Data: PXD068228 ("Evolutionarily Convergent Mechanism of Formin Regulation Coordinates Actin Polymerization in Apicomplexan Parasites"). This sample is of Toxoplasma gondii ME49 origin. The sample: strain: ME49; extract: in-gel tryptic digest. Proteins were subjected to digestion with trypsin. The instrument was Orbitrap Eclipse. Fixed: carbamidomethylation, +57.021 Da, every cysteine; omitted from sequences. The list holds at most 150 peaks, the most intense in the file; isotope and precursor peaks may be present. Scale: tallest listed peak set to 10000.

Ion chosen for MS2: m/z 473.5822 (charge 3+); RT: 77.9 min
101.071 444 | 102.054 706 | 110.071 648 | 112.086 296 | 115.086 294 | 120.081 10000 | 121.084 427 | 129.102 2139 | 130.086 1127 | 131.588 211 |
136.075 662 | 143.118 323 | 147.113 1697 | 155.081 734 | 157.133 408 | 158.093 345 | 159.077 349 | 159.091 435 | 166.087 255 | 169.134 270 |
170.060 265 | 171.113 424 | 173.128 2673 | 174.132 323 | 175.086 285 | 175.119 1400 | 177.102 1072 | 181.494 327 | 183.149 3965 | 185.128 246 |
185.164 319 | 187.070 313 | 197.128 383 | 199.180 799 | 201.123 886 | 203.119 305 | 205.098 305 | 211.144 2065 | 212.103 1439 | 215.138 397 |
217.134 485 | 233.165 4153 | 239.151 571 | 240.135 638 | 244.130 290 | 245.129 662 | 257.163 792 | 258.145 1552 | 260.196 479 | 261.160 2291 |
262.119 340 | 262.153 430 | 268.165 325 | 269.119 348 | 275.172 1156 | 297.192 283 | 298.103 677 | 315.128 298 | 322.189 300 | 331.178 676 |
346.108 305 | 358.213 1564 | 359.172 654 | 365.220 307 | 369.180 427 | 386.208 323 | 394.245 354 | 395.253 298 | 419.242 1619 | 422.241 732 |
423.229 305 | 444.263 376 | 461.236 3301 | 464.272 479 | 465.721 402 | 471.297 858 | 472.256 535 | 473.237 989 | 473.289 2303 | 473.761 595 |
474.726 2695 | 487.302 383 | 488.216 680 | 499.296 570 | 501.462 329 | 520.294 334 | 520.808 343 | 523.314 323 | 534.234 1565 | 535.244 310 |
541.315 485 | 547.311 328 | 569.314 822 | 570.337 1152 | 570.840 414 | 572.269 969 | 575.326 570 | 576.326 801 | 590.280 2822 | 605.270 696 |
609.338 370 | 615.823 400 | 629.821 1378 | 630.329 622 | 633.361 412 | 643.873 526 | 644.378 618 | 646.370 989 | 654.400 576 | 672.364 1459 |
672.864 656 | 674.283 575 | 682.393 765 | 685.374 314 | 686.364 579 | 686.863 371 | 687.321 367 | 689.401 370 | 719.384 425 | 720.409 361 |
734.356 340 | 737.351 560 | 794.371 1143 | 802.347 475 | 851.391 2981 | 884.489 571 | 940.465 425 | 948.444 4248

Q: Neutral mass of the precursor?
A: Taking the proton mass 1.00728 off the m/z and then multiplying by 3 gives 1417.725 Da.

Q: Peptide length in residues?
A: Number of residues: 13.

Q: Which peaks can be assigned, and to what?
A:
| m/z | ion |
|---|---|
| 147.113 | y1 |
| 275.172 | y2 |
| 461.236 | y4 |
| 590.280 | y5 |
| 737.351 | y6 |
| 369.180 | y6^2 |
| 794.371 | y7 |
| 851.391 | y8 |
| 948.444 | y9 |
| 261.160 | b2 |
| 358.213 | b3 |
| 471.297 | b4 |
| 682.393 | b7 |
| 129.102 | y1-H2O |
| 130.086 | y1-NH3 |
| 257.163 | y2-H2O |
| 258.145 | y2-NH3 |
| 386.208 | y3-H2O |
| 572.269 | y5-H2O |
| 465.721 | y9-H2O^2 |
| 233.165 | a2 |
| 654.400 | a7 |
| 155.081 | PG internal |
| 159.077 | EG-CO internal |
| 177.102 | GF-CO internal |
| 183.149 | PL-CO internal |
| 187.070 | EG internal |
| 205.098 | GF internal |
| 211.144 | PL internal |
| 212.103 | PGG internal |
| 217.134 | FP-CO internal |
| 245.129 | FP internal |
| 262.119 | GGF internal |
| 268.165 | LPG internal |
| 315.128 | GEQ internal |
| 359.172 | PGGF internal |
| 365.220 | PLPG internal |
| 422.241 | PLPGG internal |
| 488.216 | PGGFE internal |
| 569.314 | PLPGGF internal |
| 101.071 | Q immonium |
| 102.054 | E immonium |
| 120.081 | F immonium |
| 121.084 | F immonium+i |

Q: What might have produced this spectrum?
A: IFPLPGGFEGEQK (secure, 99%)

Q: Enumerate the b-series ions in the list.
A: b2, b3, b4 and b7.

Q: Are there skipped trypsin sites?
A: There are none.

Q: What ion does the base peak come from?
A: You are looking at F immonium at m/z 120.081, which corresponds to the immonium ion of phenylalanine.